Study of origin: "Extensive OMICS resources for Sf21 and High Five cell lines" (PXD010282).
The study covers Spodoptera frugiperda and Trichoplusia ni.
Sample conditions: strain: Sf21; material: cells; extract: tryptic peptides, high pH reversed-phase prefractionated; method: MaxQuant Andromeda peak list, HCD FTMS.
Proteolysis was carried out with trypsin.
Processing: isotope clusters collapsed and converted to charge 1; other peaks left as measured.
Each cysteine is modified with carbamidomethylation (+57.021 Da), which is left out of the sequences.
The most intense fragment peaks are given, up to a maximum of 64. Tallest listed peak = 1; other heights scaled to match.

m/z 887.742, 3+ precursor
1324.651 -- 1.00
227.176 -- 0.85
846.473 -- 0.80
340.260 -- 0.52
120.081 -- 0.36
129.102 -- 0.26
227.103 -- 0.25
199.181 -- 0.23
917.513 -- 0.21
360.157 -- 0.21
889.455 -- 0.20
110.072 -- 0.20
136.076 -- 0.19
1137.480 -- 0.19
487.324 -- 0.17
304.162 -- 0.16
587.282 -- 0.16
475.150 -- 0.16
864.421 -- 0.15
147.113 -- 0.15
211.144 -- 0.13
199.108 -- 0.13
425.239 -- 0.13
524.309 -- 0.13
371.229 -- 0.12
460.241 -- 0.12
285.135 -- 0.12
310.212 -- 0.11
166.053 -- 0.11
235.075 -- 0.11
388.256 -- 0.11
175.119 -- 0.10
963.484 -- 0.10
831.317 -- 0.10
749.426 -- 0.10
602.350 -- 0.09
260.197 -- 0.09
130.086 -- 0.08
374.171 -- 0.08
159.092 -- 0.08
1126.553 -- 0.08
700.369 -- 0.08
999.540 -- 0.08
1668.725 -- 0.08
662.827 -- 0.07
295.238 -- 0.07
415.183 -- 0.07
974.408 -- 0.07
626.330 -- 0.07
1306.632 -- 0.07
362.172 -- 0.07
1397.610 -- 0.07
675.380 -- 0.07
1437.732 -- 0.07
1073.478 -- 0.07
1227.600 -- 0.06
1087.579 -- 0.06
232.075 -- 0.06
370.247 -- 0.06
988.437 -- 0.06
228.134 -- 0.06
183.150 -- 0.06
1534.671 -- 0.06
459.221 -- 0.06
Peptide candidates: {"IKEEPM(+15.99)DDYPEFSM(+15.99)APFDVQIK": "99%"}
Calculated mass: 2660.2026 Da
Share of listed intensity explained: 39%
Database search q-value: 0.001
Protein match: U1 small nuclear ribonucleoprotein 70 kDa (LOC118280838, A0A9R0DJP9)
Organism: Spodoptera frugiperda
Neutral mass: 2660.204 Da
Ion assignments: y(1)+ at 147.11, y(2)+ at 260.20, y(3)+ at 388.26, y(4)+ at 487.32, y(5)+ at 602.35, y(6)+ at 749.43, y(7)+ at 846.47, y(8)+ at 917.51, b(3)+ at 371.23, b(8)+ at 974.41, b(9)+ at 1137.48, y(1)-H2O+ at 129.10, y(1)-NH3+ at 130.09, y(3)-H2O+ at 370.25, y(10)-CH4SO+ at 1087.58, b(9)-CH4SO+ at 1073.48, int(PFD) at 360.16, int(FDV) at 362.17, int(PEF) at 374.17, int(PFDV) at 459.22, int(PM(+15.99)DD) at 475.15, int(PFDVQ) at 587.28, int(PFDVQI) at 700.37, imm(F) at 120.08, imm(Y) at 136.08